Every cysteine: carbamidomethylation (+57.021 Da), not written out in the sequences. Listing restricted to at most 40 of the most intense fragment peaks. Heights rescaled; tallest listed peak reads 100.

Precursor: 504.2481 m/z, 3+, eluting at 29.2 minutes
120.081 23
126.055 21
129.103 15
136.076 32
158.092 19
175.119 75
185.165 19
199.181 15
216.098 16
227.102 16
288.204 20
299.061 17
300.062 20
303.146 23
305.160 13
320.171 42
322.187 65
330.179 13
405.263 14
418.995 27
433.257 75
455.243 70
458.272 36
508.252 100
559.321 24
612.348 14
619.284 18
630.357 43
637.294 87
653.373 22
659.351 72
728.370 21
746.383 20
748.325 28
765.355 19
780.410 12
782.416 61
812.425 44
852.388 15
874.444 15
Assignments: {"y4+": 508.252, "y5+": 637.294, "b3+": 433.257, "y1+": 175.119, "b5+": 659.351, "y2+": 322.187, "b2+": 320.171, "imm. Y": 136.076, "y6-NH3+": 748.325, "b2-NH3+": 303.146, "imm. F": 120.081, "b6-H2O+": 728.370, "b6+": 746.383, "y1-NH3+": 158.092, "y6+": 765.355, "y5-H2O+": 619.284, "internal SQ": 216.098, "internal PE": 227.102, "b7+": 874.444, "y7+": 852.388, "a3+": 405.263, "y2-NH3+": 305.160, "b5++": 330.179}
Candidate: YRIPESQEGEFR (0.99)
Mods: none; Intensity explained: 63%; Bonds covered: 8 of 11; From protein: ABM domain-containing protein (FRAAL2473, Q0RMX4); Position in protein: 8-19; Order taken from the database: Y1-R2, P4-E5, G9-E10
Another precursor seems to contribute: LRTPGGAEVATPSVR, charge 3, m/z 504.28; its peaks: y4+ 458.272, y5+ 559.321, y6+ 630.357, b7+ 653.373, b8+ 782.416

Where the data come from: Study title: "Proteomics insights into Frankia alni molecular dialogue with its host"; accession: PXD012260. The biological source of the sample is Frankia alni ACN14a. Proteins briefly run into SDS-PAGE, excised as a single band, trypsin-digested; peptides analysed by nanoLC-MS/MS on a Q Exactive HF. Conditions of this sample: strain: ACN14a. The proteins had been digested by trypsin.